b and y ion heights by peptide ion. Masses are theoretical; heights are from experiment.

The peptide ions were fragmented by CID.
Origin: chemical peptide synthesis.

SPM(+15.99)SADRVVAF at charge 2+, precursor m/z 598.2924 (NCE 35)
185.092 -> 1 [b2+]
237.123 -> 29 [y2+]
332.127 -> 1 [b3+]
336.192 -> 7 [y3+]
381.166 -> 2 [b7++]
389.216 -> 1 [y7++]
419.159 -> 2 [b4+]
430.700 -> 17 [b8++]
435.260 -> 2 [y4+]
480.234 -> 43 [b9++]
490.197 -> 3 [b5+]
515.753 -> 100 [b10++]
554.776 -> 9 [y10++]
591.361 -> 3 [y5+]
605.224 -> 1 [b6+]
706.388 -> 9 [y6+]
761.325 -> 5 [b7+]
777.425 -> 5 [y7+]
860.393 -> 22 [b8+]
864.457 -> 9 [y8+]
959.461 -> 62 [b9+]
1011.493 -> 3 [y9+]
1030.499 -> 11 [b10+]

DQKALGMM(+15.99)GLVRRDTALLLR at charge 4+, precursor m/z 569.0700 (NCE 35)
175.119 -> 5 [y1+]
201.147 -> 4 [y3++]
222.116 -> 2 [b4++]
244.093 -> 15 [b2+]
288.203 -> 3 [y2+]
293.208 -> 2 [y5++]
307.169 -> 1 [b6++]
319.866 -> 3 [y8+++]
372.188 -> 7 [b3+]
401.245 -> 3 [y7++]
401.287 -> 3 [y3+]
442.617 -> 2 [y11+++]
443.225 -> 18 [b4+]
446.207 -> 2 [b8++]
461.625 -> 7 [y12+++]
474.717 -> 4 [b9++]
479.296 -> 5 [y8++]
514.371 -> 12 [y4+]
529.941 -> 28 [b14+++]
531.260 -> 13 [b10++]
563.624 -> 6 [b15+++]
573.324 -> 18 [y15+++]
580.794 -> 5 [b11++]
585.408 -> 5 [y5+]
587.303 -> 4 [b16+++]
611.018 -> 73 [y16+++]
613.330 -> 33 [b6+]
624.998 -> 8 [b17+++]
658.844 -> 7 [b12++]
662.692 -> 9 [b18+++]
663.422 -> 8 [y11++]
677.396 -> 100 [y18+++]
686.456 -> 35 [y6+]
691.933 -> 9 [y12++]
700.387 -> 13 [b19+++]
720.082 -> 6 [y19+++]
736.895 -> 3 [b13++]
744.371 -> 7 [b7+]
765.451 -> 4 [y13++]
794.408 -> 3 [b14++]
801.483 -> 4 [y7+]
844.932 -> 1 [b15++]
859.482 -> 1 [y15++]
880.451 -> 1 [b16++]
891.406 -> 3 [b8+]
948.428 -> 1 [b9+]
951.542 -> 1 [y17++]
957.584 -> 1 [y8+]
993.535 -> 2 [b18++]
1061.512 -> 1 [b10+]

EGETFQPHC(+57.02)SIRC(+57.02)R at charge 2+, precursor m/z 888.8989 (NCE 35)
316.114 -> 1 [b3+]
335.150 -> 5 [y2+]
417.162 -> 2 [b4+]
491.251 -> 2 [y3+]
543.258 -> 10 [y8++]
564.230 -> 4 [b5+]
587.235 -> 3 [b10++]
604.335 -> 2 [y4+]
607.287 -> 8 [y9++]
680.822 -> 4 [y10++]
691.367 -> 4 [y5+]
692.289 -> 3 [b6+]
731.346 -> 53 [y11++]
789.341 -> 4 [b7+]
795.867 -> 5 [y12++]
824.378 -> 100 [y13++]
926.400 -> 2 [b8+]
988.456 -> 1 [y7+]
1085.509 -> 5 [y8+]
1086.431 -> 5 [b9+]
1213.568 -> 1 [y9+]
1286.547 -> 3 [b11+]
1360.636 -> 1 [y10+]
1442.648 -> 3 [b12+]
1590.726 -> 1 [y12+]
1602.679 -> 3 [b13+]
1647.748 -> 1 [y13+]

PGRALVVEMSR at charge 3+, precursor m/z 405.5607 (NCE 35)
155.081 -> 1 [b2+]
156.095 -> 1 [b3++]
175.119 -> 6 [y1+]
197.099 -> 2 [y3++]
248.156 -> 11 [b5++]
261.621 -> 4 [y4++]
262.151 -> 16 [y2+]
297.690 -> 59 [b6++]
311.155 -> 42 [y5++]
311.183 -> 42 [b3+]
347.224 -> 50 [b7++]
360.689 -> 3 [y6++]
382.220 -> 3 [b4+]
393.191 -> 66 [y3+]
411.745 -> 5 [b8++]
452.750 -> 1 [y8++]
477.265 -> 6 [b9++]
495.304 -> 20 [b5+]
522.234 -> 100 [y4+]
530.800 -> 1 [y9++]
559.311 -> 19 [y10++]
594.372 -> 74 [b6+]
621.302 -> 41 [y5+]
693.441 -> 13 [b7+]
720.371 -> 4 [y6+]
822.483 -> 3 [b8+]
953.524 -> 1 [b9+]

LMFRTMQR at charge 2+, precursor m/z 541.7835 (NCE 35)
175.119 -> 34 [y1+]
245.132 -> 69 [b2+]
268.136 -> 9 [y4++]
303.178 -> 8 [y2+]
325.178 -> 2 [b5++]
392.200 -> 7 [b3+]
419.721 -> 21 [y6++]
434.218 -> 15 [y3+]
454.728 -> 6 [b7++]
485.241 -> 23 [y7++]
535.266 -> 58 [y4+]
548.301 -> 8 [b4+]
649.349 -> 9 [b5+]
691.367 -> 4 [y5+]
780.390 -> 21 [b6+]
838.435 -> 7 [y6+]
908.448 -> 100 [b7+]
969.476 -> 1 [y7+]

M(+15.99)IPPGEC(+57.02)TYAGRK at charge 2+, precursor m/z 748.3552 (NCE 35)
261.127 -> 1 [b2+]
358.180 -> 1 [b3+]
360.235 -> 2 [y3+]
428.211 -> 1 [y7++]
431.272 -> 1 [y4+]
455.232 -> 1 [b4+]
512.254 -> 3 [b5+]
521.243 -> 1 [y9++]
594.336 -> 1 [y5+]
618.296 -> 100 [y11++]
641.296 -> 3 [b6+]
675.302 -> 5 [b12++]
695.383 -> 38 [y6+]
855.414 -> 2 [y7+]
902.375 -> 1 [b8+]
984.457 -> 1 [y8+]
1041.478 -> 1 [y9+]
1065.438 -> 2 [b9+]
1138.531 -> 2 [y10+]
1193.497 -> 1 [b11+]
1235.584 -> 11 [y11+]
1348.668 -> 2 [y12+]
1349.598 -> 3 [b12+]

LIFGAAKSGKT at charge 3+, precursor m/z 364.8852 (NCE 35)
120.066 -> 1 [y1+]
196.611 -> 1 [y4++]
227.175 -> 9 [b2+]
248.160 -> 1 [y2+]
260.658 -> 1 [y5++]
296.177 -> 1 [y6++]
305.182 -> 1 [y3+]
331.695 -> 1 [y7++]
351.221 -> 1 [b7++]
360.206 -> 1 [y8++]
374.244 -> 3 [b3+]
392.214 -> 1 [y4+]
394.737 -> 1 [b8++]
431.265 -> 1 [b4+]
433.740 -> 100 [y9++]
487.295 -> 1 [b10++]
490.282 -> 7 [y10++]
502.302 -> 1 [b5+]
520.309 -> 1 [y5+]
573.340 -> 1 [b6+]
591.346 -> 1 [y6+]
662.383 -> 1 [y7+]
701.434 -> 1 [b7+]
719.405 -> 1 [y8+]
866.473 -> 1 [y9+]

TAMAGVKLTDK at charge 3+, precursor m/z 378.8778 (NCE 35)
147.113 -> 1 [y1+]
173.092 -> 8 [b2+]
182.097 -> 1 [y3++]
238.639 -> 1 [y4++]
262.140 -> 1 [y2+]
302.687 -> 1 [y5++]
304.133 -> 1 [b3+]
330.181 -> 1 [b7++]
363.187 -> 1 [y3+]
416.250 -> 8 [y8++]
432.191 -> 1 [b5+]
437.247 -> 1 [b9++]
476.271 -> 1 [y4+]
481.771 -> 100 [y9++]
494.760 -> 1 [b10++]
517.289 -> 27 [y10++]
531.260 -> 1 [b6+]
604.366 -> 1 [y5+]
659.354 -> 1 [b7+]
703.435 -> 1 [y6+]
760.456 -> 1 [y7+]
772.439 -> 1 [b8+]
831.493 -> 1 [y8+]
873.486 -> 1 [b9+]

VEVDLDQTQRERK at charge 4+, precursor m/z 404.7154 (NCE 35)
147.113 -> 1 [y1+]
152.111 -> 1 [y2++]
229.118 -> 21 [b2+]
239.477 -> 1 [y5+++]
273.159 -> 1 [y6+++]
294.682 -> 1 [y4++]
303.214 -> 1 [y2+]
315.846 -> 6 [y7+++]
328.187 -> 3 [b3+]
354.188 -> 4 [y8+++]
358.712 -> 3 [y5++]
391.883 -> 13 [y9+++]
409.236 -> 3 [y6++]
430.225 -> 3 [y10+++]
432.257 -> 1 [y3+]
443.214 -> 10 [b4+]
463.248 -> 100 [y11+++]
473.265 -> 28 [y7++]
506.262 -> 19 [y12+++]
530.778 -> 13 [y8++]
556.298 -> 6 [b5+]
587.320 -> 17 [y9++]
588.358 -> 3 [y4+]
644.834 -> 14 [y10++]
657.320 -> 1 [b11++]
671.325 -> 2 [b6+]
694.368 -> 1 [y11++]
735.371 -> 1 [b12++]
799.383 -> 1 [b7+]
817.464 -> 1 [y6+]
900.431 -> 1 [b8+]

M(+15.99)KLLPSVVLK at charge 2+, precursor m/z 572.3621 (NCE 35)
260.197 -> 13 [y2+]
273.186 -> 1 [y5++]
276.138 -> 30 [b2+]
300.183 -> 1 [b5++]
321.713 -> 1 [y6++]
359.265 -> 9 [y3+]
378.255 -> 1 [y7++]
389.222 -> 51 [b3+]
393.233 -> 4 [b7++]
442.767 -> 8 [b8++]
458.334 -> 7 [y4+]
498.844 -> 6 [y9++]
499.309 -> 6 [b9++]
502.306 -> 47 [b4+]
545.366 -> 8 [y5+]
599.359 -> 2 [b5+]
642.419 -> 100 [y6+]
686.391 -> 2 [b6+]
755.503 -> 90 [y7+]
785.459 -> 18 [b7+]
868.587 -> 80 [y8+]
884.527 -> 31 [b8+]
996.682 -> 3 [y9+]
997.611 -> 18 [b9+]

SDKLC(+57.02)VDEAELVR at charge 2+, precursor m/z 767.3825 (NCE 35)
274.187 -> 2 [y2+]
331.161 -> 7 [b3+]
352.176 -> 1 [b6++]
387.271 -> 10 [y3+]
416.214 -> 2 [y7++]
444.245 -> 32 [b4+]
474.211 -> 2 [b8++]
516.314 -> 8 [y4+]
545.763 -> 1 [y9++]
574.250 -> 1 [b10++]
587.351 -> 16 [y5+]
602.306 -> 2 [y10++]
604.276 -> 12 [b5+]
630.792 -> 2 [b11++]
666.353 -> 54 [y11++]
703.344 -> 28 [b6+]
716.394 -> 31 [y6+]
818.371 -> 15 [b7+]
831.421 -> 47 [y7+]
930.489 -> 41 [y8+]
947.414 -> 5 [b8+]
1018.451 -> 3 [b9+]
1090.520 -> 100 [y9+]
1147.494 -> 7 [b10+]
1203.604 -> 34 [y10+]
1260.578 -> 2 [b11+]
1331.699 -> 2 [y11+]
1359.646 -> 8 [b12+]

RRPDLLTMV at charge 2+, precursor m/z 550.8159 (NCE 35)
249.127 -> 9 [y2+]
263.148 -> 86 [b4++]
313.210 -> 12 [b2+]
319.690 -> 14 [b5++]
350.174 -> 11 [y3+]
376.232 -> 19 [b6++]
410.262 -> 4 [b3+]
426.756 -> 55 [b7++]
463.258 -> 4 [y4+]
492.276 -> 88 [b8++]
525.289 -> 100 [b4+]
576.343 -> 18 [y5+]
638.373 -> 7 [b5+]
691.370 -> 2 [y6+]
751.457 -> 3 [b6+]
788.422 -> 6 [y7+]
852.505 -> 1 [b7+]
944.523 -> 2 [y8+]
983.545 -> 4 [b8+]

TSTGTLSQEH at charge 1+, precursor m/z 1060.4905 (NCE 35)
347.156 -> 5 [b4+]
413.178 -> 22 [y3+]
448.204 -> 4 [b5+]
500.210 -> 74 [y4+]
561.288 -> 16 [b6+]
613.294 -> 29 [y5+]
648.320 -> 5 [b7+]
714.342 -> 29 [y6+]
771.363 -> 42 [y7+]
776.378 -> 32 [b8+]
872.411 -> 97 [y8+]
905.421 -> 100 [b9+]
959.443 -> 8 [y9+]